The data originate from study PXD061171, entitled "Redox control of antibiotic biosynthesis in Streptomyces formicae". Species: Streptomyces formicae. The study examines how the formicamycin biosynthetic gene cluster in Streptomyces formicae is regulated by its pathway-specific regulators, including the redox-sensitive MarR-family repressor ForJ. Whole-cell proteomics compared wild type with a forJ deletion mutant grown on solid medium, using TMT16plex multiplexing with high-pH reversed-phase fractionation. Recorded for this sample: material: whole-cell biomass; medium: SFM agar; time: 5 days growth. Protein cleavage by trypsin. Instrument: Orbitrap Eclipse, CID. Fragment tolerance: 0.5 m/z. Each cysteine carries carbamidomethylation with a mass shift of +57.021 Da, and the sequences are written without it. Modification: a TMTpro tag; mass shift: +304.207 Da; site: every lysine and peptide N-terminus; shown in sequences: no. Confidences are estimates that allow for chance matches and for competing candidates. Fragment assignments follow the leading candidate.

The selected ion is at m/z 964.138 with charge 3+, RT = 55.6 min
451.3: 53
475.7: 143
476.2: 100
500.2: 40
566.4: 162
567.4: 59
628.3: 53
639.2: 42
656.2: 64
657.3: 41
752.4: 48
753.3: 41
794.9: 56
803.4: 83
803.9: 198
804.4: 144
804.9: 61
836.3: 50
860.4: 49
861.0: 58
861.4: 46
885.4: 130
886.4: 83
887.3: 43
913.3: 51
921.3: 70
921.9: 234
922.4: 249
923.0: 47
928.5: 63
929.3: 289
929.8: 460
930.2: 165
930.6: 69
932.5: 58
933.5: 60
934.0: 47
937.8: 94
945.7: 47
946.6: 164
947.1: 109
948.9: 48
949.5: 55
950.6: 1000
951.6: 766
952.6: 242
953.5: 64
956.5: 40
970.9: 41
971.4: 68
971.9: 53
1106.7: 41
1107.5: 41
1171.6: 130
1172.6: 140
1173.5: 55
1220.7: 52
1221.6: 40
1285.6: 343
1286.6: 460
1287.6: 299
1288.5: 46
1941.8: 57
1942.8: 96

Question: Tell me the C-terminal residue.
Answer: K (lysine).

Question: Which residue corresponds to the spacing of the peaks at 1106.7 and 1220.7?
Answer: Gap of 114.0 observed, consistent with residue mass 114.0 for asparagine (N).

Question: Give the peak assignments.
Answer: 451.3 [y1 +K]; 566.4 [y2 +D]; 752.4 [y4 +SV]; 950.6 [y6 +PT]; 475.7 [y6²⁺]; 1106.7 [y8 +GV]; 1220.7 [y9 +N]; 803.9 [y13²⁺]; 860.4 [y14²⁺ +N]; 885.4 [b4]; 956.5 [b5 +A]; 1171.6 [b7 +SQ]; 1285.6 [b8 +N]; 921.9 [b14²⁺]; 970.9 [b15²⁺ +V]; 932.5 [y6-H2O]; 933.5 [y6-NH3]; 928.5 [a5]; 567.4 [y2+i]; 886.4 [b4+i]; 951.6 [y6+i]; 1221.6 [y9+i]

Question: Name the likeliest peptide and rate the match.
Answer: CEQYASQNPGCANGVPTSVDK (confidence 99%)

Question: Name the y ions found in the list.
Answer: y1, y2, y4, y6, y8, y9, y13 and y14.

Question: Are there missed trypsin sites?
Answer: The peptide contains none.